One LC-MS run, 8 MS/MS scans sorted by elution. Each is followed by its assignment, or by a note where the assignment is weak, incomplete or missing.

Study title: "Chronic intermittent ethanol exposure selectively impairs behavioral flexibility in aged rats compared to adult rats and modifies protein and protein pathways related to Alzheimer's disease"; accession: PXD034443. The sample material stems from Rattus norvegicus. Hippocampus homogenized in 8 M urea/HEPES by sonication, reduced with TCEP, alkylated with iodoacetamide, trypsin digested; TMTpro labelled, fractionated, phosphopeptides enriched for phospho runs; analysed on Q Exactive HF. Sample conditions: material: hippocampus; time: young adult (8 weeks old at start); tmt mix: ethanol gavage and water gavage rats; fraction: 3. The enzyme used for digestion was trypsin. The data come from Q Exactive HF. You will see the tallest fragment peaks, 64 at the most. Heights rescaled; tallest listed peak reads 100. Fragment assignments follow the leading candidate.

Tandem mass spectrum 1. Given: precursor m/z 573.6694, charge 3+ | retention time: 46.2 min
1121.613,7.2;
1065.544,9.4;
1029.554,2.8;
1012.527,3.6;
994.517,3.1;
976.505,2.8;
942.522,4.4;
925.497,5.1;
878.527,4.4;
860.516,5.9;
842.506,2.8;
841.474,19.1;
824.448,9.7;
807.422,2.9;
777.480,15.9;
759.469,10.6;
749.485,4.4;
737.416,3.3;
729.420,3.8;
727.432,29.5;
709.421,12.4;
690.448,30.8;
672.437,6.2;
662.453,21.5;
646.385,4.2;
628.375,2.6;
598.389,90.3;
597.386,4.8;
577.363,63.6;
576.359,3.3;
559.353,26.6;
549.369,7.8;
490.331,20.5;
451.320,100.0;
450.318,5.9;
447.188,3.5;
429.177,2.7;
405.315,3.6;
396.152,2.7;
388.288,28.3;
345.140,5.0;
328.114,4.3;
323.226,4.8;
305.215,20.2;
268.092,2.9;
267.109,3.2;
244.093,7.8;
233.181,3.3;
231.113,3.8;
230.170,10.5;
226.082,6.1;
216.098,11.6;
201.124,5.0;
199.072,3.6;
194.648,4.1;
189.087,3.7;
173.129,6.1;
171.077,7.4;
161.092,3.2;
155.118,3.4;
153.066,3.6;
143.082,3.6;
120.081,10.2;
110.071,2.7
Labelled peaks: 451.320 = y1+ +K(tmtpro); 598.389 = y2+ +F; 727.432 = y3+ +E; 841.474 = y4+ +N; 942.522 = y5+ +T; 1029.554 = y6+ +S; 490.331 = b2+ +K(tmtpro)G; 577.363 = b3+ +S; 690.448 = b4+ +L; 777.480 = b5+ +S; 878.527 = b6+ +T; 1121.613 = b8+ +NE; 709.421 = y3-H2O+; 824.448 = y4-NH3+; 925.497 = y5-NH3+; 1012.527 = y6-NH3+; 559.353 = b3-H2O+; 672.437 = b4-H2O+; 759.469 = b5-H2O+; 860.516 = b6-H2O+; 405.315 = a1+; 549.369 = a3+; 662.453 = a4+; 749.485 = a5+; 161.092 = int. ST-CO; 171.077 = int. ST-H2O; 173.129 = int. SL-CO; 189.087 = int. ST; 201.124 = int. SL; 216.098 = int. TN; 226.082 = int. NE-H2O; 244.093 = int. NE; 345.140 = int. TNE; 120.081 = F immonium; 305.215 = whole tag
Best match: K(tmtpro)GSLSTNEFK(tmtpro)
Match probability: 90%
Other possibilities: (tmtpro)-KGSLSTNEFK(tmtpro) (10%)
These differ only in where the modification sits.
Modified residues: a TMTpro tag on K1 and a TMTpro tag on K10
Bond coverage: 8 of 9

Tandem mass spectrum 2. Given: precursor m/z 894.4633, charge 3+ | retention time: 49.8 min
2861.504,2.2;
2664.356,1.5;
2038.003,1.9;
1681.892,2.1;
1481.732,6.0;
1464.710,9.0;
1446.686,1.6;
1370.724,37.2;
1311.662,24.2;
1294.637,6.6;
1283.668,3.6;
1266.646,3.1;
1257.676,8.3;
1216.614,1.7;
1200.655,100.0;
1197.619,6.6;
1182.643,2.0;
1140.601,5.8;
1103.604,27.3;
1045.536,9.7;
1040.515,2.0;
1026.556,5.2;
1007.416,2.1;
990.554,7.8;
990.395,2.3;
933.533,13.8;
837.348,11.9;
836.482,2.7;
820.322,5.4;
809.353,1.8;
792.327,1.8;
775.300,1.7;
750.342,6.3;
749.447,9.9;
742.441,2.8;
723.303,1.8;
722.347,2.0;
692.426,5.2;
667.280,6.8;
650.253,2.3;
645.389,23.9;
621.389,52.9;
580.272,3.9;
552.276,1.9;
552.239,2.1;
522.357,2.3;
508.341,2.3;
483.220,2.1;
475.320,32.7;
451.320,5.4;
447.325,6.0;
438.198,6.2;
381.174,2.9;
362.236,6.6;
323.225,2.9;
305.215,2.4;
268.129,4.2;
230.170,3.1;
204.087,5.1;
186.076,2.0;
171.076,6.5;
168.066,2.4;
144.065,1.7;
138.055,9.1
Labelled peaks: 451.320 = y1+ +K(tmtpro); 508.341 = y2+ +G; 621.389 = y3+ +P(ox); 692.426 = y4+ +A; 749.447 = y5+ +G; 836.482 = y6+ +S; 933.533 = y7+ +P; 990.554 = y8+ +G; 1103.604 = y9+ +P(ox); 1200.655 = y10+ +P; 1257.676 = y11+ +G; 1370.724 = y12+ +P(ox); 362.236 = b1+ +(tmtpro)-G; 475.320 = b2+ +L; 645.389 = b4+ +P(ox)G; 742.441 = b5+ +P; 1026.556 = b8+ +P(ox)GN; 1140.601 = b9+ +N; 1197.619 = b10+ +G; 1311.662 = b11+ +N; 1481.732 = b13+ +P(ox)G; 1182.643 = y10-H2O+; 1294.637 = b11-NH3+; 1464.710 = b13-NH3+; 447.325 = a2+; 1283.668 = a11+; 171.076 = int. P(ox)G; 268.129 = int. P(ox)GP; 381.174 = int. P(ox)GPP(ox); 438.198 = int. P(ox)GPP(ox)G; 483.220 = int. P(ox)GPSGA; 552.239 = int. P(ox)GPP(ox)GN; 305.215 = whole tag
Best match: (tmtpro)-GLP(ox)GPP(ox)GNNGNP(ox)GPP(ox)GPSGAP(ox)GK(tmtpro)
Match probability: 75%

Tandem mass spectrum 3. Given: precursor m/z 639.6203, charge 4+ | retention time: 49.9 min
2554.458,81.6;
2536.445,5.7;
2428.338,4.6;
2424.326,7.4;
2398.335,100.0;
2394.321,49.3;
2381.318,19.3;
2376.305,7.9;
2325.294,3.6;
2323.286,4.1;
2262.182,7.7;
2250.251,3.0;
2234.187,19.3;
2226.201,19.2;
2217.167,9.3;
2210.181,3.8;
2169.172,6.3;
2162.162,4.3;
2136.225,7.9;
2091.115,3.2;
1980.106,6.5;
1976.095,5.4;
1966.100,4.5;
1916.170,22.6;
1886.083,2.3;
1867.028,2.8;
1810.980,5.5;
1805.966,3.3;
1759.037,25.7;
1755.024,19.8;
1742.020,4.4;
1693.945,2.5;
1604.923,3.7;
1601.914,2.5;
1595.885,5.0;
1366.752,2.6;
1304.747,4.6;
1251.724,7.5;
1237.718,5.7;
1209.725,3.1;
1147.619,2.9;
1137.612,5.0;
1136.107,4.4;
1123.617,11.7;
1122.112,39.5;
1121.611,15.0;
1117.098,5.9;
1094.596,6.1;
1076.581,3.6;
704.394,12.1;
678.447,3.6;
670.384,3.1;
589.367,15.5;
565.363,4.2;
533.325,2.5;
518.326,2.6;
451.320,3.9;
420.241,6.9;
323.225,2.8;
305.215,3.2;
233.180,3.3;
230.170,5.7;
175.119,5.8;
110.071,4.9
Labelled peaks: 175.119 = y1+ +R; 589.367 = y5+; 704.394 = y6+ +D; 1251.724 = y8+ +K(tmtpro)D; 1366.752 = y9+ +N(deam); 1886.083 = y11+ +SK(tmtpro); 2136.225 = y13+ +LH; 420.241 = b1+ +(tmtpro)-D; 533.325 = b2+ +L; 670.384 = b3+ +H; 1304.747 = b6+ +SK(tmtpro)N(deam); 110.071 = H immonium; 305.215 = whole tag
Best match: (tmtpro)-DLHSK(tmtpro)N(deam)K(tmtpro)DDLTLSR
Match probability: 90%
Modified residues: a TMTpro tag on the N-terminus, a TMTpro tag on K5, deamidation on N6 and a TMTpro tag on K7
Bond coverage: 8 of 13
Protein: Microtubule-associated protein 2 (Map2, P15146)

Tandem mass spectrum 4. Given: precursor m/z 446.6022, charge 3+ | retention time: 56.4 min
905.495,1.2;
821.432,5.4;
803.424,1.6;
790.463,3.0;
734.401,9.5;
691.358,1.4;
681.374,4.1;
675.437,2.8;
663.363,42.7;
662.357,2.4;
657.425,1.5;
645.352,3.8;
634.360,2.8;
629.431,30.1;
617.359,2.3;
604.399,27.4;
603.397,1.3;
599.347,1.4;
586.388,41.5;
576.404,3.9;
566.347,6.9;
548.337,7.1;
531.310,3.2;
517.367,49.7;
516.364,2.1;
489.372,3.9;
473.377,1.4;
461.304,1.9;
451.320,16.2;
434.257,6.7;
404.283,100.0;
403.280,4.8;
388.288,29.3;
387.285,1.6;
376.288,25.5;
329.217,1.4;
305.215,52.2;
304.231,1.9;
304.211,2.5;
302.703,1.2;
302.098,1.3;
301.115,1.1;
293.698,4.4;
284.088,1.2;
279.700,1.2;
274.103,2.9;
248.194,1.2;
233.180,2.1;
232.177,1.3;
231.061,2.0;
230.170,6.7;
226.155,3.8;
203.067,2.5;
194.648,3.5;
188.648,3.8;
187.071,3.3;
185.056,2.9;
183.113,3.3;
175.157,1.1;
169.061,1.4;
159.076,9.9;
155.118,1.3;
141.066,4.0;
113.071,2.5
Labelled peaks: 451.320 = y1+ +K(tmtpro); 548.337 = y2+ +D(-h2o); 663.363 = y3+ +D; 734.401 = y4+ +A; 821.432 = y5+ +S; 404.283 = b1+ +(tmtpro)-V; 517.367 = b2+ +L; 604.399 = b3+ +S; 675.437 = b4+ +A; 790.463 = b5+ +D; 531.310 = y2-NH3+; 645.352 = y3-H2O+; 803.424 = y5-H2O+; 586.388 = b3-H2O+; 657.425 = b4-H2O+; 376.288 = a1+; 489.372 = a2+; 576.404 = a3+; 141.066 = int. SA-H2O; 159.076 = int. SA; 187.071 = int. AD; 274.103 = int. SAD; 284.088 = int. ADD(-h2o); 305.215 = whole tag
Best match: (tmtpro)-VLSADD(-h2o)K(tmtpro)
Match probability: 70%
Other possibilities: (tmtpro)-VLSAD(-h2o)DK(tmtpro) (15%)
These differ only in where the modification sits.

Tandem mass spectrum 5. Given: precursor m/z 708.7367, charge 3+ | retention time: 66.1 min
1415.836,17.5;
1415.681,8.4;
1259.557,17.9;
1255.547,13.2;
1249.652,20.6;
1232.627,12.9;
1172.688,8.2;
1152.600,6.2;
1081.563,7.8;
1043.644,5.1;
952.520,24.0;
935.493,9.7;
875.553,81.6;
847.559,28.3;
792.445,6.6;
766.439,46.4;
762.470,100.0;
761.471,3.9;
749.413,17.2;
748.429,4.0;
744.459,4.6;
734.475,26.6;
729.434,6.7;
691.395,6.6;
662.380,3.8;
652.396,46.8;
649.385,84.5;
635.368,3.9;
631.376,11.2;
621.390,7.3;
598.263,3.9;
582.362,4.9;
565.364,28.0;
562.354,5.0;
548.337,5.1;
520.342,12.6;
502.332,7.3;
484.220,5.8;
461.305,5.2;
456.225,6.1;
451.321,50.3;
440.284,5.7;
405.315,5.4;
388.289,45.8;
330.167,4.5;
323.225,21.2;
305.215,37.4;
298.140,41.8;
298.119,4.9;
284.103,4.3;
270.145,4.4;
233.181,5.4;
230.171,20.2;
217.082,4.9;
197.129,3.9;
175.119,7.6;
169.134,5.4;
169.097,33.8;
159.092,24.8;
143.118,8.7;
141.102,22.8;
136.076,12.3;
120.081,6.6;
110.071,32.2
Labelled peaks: 451.321 = y1+ +K(tmtpro); 565.364 = y2+ +N; 652.396 = y3+ +S; 766.439 = y4+ +N; 952.520 = y5+ +W; 1081.563 = y6+ +E; 1152.600 = y7+ +A; 1249.652 = y8+ +P; 520.342 = b2+ +K(tmtpro)S; 649.385 = b3+ +E; 762.470 = b4+ +L; 875.553 = b5+ +L; 1043.644 = b7+ +PA; 1172.688 = b8+ +E; 548.337 = y2-NH3+; 635.368 = y3-NH3+; 748.429 = y4-H2O+; 749.413 = y4-NH3+; 935.493 = y5-NH3+; 1232.627 = y8-NH3+; 502.332 = b2-H2O+; 631.376 = b3-H2O+; 744.459 = b4-H2O+; 405.315 = a1+; 621.390 = a3+; 734.475 = a4+; 847.559 = a5+; 141.102 = int. PA-CO; 169.097 = int. PA; 217.082 = int. SE; 298.140 = int. PAE; 330.167 = int. SEL; 484.220 = int. PAEW; 598.263 = int. PAEWN; 159.092 = W immonium; 305.215 = whole tag
Best match: K(tmtpro)SELLPAEWNSNK(tmtpro)
Match probability: 85%
Other possibilities: (tmtpro)-KSELLPAEWNSNK(tmtpro) (15%)
These differ only in where the modification sits.
Modified residues: a TMTpro tag on K1 and a TMTpro tag on K13
Bond coverage: 11 of 12

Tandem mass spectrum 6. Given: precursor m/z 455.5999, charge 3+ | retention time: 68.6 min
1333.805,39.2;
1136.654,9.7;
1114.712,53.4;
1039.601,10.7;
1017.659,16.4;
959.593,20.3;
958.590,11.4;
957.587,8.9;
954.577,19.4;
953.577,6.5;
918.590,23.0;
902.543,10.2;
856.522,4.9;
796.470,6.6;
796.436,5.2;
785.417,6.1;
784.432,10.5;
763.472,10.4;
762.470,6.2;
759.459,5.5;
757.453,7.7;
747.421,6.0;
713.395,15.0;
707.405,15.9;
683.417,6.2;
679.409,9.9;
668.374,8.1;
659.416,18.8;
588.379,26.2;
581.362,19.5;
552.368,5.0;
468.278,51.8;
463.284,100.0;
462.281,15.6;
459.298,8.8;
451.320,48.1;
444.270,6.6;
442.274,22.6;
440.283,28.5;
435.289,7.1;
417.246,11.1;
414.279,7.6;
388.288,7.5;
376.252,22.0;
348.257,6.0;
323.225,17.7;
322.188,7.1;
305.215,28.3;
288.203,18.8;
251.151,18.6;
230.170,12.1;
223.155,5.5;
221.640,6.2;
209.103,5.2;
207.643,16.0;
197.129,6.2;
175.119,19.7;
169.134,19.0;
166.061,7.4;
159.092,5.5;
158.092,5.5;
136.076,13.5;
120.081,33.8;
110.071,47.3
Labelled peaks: 175.119 = y1+ +R; 288.203 = y2+ +L; 417.246 = y3+ +E; 713.395 = y6+ +NT(-h2o)V; 784.432 = y7+ +A; 468.278 = b1+ +(tmtpro)-Y; 581.362 = b2+ +I; 158.092 = y1-NH3+; 440.283 = a1+; 136.076 = Y immonium; 305.215 = whole tag
Best match: (tmtpro)-YIANT(-h2o)VELR
Match probability: 85%
Modified residues: a TMTpro tag on the N-terminus and dehydration on T5
Bond coverage: 6 of 8
Protein: Dolichyl-diphosphooligosaccharide--protein glycosyltransferase subunit 2 (Rpn2, P25235)

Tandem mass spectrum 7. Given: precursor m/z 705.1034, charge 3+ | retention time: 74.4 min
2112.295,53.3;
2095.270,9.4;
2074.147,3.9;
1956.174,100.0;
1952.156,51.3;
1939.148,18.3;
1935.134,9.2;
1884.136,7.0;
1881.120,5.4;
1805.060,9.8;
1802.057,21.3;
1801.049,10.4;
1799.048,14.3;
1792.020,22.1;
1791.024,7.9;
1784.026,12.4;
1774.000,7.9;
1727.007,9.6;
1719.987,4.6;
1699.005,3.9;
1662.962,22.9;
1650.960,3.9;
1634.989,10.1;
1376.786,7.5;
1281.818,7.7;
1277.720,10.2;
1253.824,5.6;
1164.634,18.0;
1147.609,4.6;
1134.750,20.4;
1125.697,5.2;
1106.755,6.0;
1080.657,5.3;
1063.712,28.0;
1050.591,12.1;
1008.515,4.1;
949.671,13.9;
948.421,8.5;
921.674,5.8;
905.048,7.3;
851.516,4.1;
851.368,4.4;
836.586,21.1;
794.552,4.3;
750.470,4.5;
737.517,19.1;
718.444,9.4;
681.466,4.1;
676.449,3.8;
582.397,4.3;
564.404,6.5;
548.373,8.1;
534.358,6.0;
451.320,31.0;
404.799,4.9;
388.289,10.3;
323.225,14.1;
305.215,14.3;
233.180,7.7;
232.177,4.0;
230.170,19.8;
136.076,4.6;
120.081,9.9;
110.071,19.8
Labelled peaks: 451.320 = y1+ +K(tmtpro); 564.404 = y2+ +L; 718.444 = y4+ +D(-h2o)G; 1050.591 = y7+ +AFN; 1164.634 = y8+ +N; 1277.720 = y9+ +I; 1376.786 = y10+ +V; 737.517 = b1+ +(tmtpro)-K(tmtpro); 836.586 = b2+ +V; 949.671 = b3+ +I; 1063.712 = b4+ +N; 1134.750 = b5+ +A; 1281.818 = b6+ +F; 1147.609 = y8-NH3+; 921.674 = a3+; 1106.755 = a5+; 1253.824 = a6+; 120.081 = F immonium; 305.215 = whole tag
Best match: (tmtpro)-K(tmtpro)VINAFND(-h2o)GLK(tmtpro)
Match probability: 85%
Modified residues: a TMTpro tag on the N-terminus, a TMTpro tag on K1, dehydration on D8 and a TMTpro tag on K11
Bond coverage: 9 of 10

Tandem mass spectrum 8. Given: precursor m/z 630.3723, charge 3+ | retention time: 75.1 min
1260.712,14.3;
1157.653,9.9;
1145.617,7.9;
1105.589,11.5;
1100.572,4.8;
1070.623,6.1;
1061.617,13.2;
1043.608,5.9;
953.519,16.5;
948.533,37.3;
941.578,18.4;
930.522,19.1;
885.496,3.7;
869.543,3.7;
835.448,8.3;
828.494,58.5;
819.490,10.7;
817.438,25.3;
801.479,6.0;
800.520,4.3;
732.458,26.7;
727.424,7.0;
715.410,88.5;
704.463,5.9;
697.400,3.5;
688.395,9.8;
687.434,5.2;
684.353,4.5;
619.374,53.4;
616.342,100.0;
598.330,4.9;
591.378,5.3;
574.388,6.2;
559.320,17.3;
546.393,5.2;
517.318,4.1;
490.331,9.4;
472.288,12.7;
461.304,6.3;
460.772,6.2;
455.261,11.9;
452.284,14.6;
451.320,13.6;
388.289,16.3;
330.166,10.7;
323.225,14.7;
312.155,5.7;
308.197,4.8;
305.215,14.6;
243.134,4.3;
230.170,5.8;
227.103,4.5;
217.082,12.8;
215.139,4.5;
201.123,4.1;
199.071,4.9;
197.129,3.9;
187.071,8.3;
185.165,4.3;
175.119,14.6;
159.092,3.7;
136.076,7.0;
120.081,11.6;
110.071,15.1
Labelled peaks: 175.119 = y1+ +R; 472.288 = y4+ +PSI; 559.320 = y5+ +S; 616.342 = y6+ +G; 715.410 = y7+ +V; 828.494 = y8+ +L; 941.578 = y9+ +L; 1070.623 = y10+ +E; 1157.653 = y11+ +S; 490.331 = b2+ +K(tmtpro)G; 619.374 = b3+ +E; 732.458 = b4+ +I; 819.490 = b5+ +S; 948.533 = b6+ +E; 1061.617 = b7+ +L; 455.261 = y4-NH3+; 598.330 = y6-H2O+; 697.400 = y7-H2O+; 801.479 = b5-H2O+; 930.522 = b6-H2O+; 1043.608 = b7-H2O+; 591.378 = a3+; 704.463 = a4+; 187.071 = int. GE; 199.071 = int. SE-H2O; 201.123 = int. IS; 215.139 = int. EI-CO; 217.082 = int. SE; 243.134 = int. EI; 312.155 = int. EIS-H2O; 330.166 = int. EIS; 305.215 = whole tag
Best match: K(tmtpro)GEISELLVGSPSIR
Match probability: 98%
Modified residues: a TMTpro tag on K1
Bond coverage: 11 of 14
Protein: BSD domain containing 1 (Bsdc1, A0A8I6AS17)